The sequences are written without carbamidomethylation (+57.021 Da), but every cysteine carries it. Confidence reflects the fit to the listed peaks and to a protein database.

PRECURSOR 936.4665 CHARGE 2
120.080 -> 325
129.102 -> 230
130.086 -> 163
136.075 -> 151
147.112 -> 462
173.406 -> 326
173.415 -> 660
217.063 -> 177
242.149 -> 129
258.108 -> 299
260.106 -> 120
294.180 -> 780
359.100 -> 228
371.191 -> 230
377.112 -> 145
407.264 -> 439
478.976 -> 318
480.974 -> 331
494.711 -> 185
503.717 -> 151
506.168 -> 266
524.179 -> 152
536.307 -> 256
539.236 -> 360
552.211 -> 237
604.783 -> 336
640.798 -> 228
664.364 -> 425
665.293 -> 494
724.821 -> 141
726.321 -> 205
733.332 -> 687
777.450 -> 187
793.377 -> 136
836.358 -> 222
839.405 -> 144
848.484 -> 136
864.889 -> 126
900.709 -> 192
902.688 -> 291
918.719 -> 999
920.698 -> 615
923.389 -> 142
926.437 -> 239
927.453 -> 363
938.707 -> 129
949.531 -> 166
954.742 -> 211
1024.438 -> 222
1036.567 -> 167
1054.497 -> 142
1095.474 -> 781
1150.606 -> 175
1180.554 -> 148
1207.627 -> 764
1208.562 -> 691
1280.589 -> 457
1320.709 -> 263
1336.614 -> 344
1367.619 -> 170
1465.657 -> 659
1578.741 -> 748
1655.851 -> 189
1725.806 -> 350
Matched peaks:
147.112 y1
294.180 y2
407.264 y3
536.307 y4
664.364 y5
777.450 y6
848.484 y7
949.531 y8
1036.567 y9
1150.606 y10
1207.627 y11
1320.709 y12
1655.851 y15
217.063 b2
552.211 b5
665.293 b6
836.358 b8
923.389 b9
1024.438 b10
1095.474 b11
1208.562 b12
1336.614 b13
1465.657 b14
1578.741 b15
1725.806 b16
129.102 y1-H2O
130.086 y1-NH3
927.453 prec-H2O^2
242.149 int(IQ)
258.108 int(QE)
371.191 int(IQE)
120.080 imm F
Matches:
  M(ox)S(-h2o)STFIGNSTAIQELFK (65%)
  M(ox)SST(-h2o)FIGNSTAIQELFK (15%)
  M(ox)SS(-h2o)TFIGNSTAIQELFK (5%)
Localization is not certain.
Source protein: Tubulin beta-3 chain (TUBB3, Q13509)
Taxon: Homo sapiens
Observed mass: 1870.918 Da

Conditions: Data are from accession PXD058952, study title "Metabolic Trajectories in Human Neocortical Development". This sample is of Homo sapiens origin. The protease here was trypsin. For these measurements the instrument was Orbitrap Fusion and fragmentation was done by HCD.